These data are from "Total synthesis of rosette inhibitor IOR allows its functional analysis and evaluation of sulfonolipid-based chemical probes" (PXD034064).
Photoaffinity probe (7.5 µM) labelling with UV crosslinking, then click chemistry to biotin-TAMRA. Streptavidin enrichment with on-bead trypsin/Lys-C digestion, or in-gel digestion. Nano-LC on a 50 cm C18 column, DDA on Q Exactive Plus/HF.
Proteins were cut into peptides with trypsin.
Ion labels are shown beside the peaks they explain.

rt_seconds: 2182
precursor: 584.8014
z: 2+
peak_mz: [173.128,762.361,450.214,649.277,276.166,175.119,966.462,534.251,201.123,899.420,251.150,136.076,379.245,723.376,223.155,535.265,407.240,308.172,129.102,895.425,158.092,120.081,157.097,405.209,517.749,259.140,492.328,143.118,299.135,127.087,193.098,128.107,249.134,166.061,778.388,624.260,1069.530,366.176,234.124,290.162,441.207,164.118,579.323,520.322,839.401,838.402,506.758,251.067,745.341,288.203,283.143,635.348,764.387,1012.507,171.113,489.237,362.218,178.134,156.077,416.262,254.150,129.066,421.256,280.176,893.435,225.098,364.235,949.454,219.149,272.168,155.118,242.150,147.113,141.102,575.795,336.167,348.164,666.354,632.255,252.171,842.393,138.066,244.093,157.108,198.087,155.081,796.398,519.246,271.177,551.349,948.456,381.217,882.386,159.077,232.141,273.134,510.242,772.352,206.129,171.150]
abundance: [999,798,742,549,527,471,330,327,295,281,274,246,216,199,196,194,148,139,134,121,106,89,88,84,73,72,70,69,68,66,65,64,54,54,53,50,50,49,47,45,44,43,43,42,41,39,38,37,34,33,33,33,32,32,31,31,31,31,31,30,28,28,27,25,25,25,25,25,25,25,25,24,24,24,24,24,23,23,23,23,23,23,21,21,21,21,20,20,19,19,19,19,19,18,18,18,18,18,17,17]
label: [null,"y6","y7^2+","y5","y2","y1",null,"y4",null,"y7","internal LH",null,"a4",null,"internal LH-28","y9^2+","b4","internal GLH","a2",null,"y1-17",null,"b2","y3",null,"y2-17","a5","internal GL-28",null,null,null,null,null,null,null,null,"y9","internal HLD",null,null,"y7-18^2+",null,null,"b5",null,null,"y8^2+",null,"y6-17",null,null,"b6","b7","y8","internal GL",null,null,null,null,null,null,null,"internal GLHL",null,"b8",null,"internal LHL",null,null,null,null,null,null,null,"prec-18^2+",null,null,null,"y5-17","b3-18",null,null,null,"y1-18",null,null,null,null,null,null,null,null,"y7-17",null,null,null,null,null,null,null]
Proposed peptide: VGLHLDEETR
How sure: 0.99
Mods: none
Chemical formula: C49H81N15O18
Calculated mass: 1167.5884 Da
Precursor error: -0.1 ppm
Cleavages seen: 9 of 9
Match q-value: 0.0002
Source protein: Thop1 protein (PTSG_13259, F2UG91)
Position in protein: 152-161
Species: Salpingoeca rosetta
Precursor neutral mass: 1167.588 Da
Stretches of unproven order: none